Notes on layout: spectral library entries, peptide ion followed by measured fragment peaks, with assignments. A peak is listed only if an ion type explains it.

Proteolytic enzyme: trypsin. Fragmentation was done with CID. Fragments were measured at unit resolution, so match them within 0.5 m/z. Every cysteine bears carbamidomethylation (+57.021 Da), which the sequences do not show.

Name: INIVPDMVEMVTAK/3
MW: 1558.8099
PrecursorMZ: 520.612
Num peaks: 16
319.11 13 y3+
389.19 27 y7++
392.07 14 b7++
423.13 7 b4-NH3+
440.15 32 b4+
441.73 95 b8++
503.10 39 y9-H2O++
549.13 32 y5+
550.21 12 y5+ 13C
560.83 39 y10++
652.22 15 b6+
666.76 9 y12++
678.19 100 y6+
679.31 27 y6+ 13C
783.27 49 b7+
784.17 22 b7+ 13C
Assignment confidence: confident

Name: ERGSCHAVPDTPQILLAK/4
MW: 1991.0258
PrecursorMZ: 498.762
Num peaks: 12
364.24 13 b6++
391.79 100 y7++
399.82 35 b7++
413.04 13 b4-NH3+
430.23 22 b4+
444.12 34 y4+
555.15 22 b10++
557.29 35 y5+
605.71 85 b11++
685.40 19 y6+
782.36 15 y7+
798.33 28 b7+
Assignment confidence: confident

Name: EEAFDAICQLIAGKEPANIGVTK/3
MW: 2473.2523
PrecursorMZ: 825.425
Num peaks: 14
557.37 11 y11++
592.88 29 y12++
758.26 19 b7-H2O+
770.12 14 y15++
799.50 37 y8+
849.93 50 y16++
906.59 46 y17++
928.48 15 y9+
942.01 46 y18++
999.70 100 y19++
1036.42 9 b19++ or a9+
1073.16 26 y20++
1108.68 28 y21++
1164.54 82 b22++
Assignment confidence: confident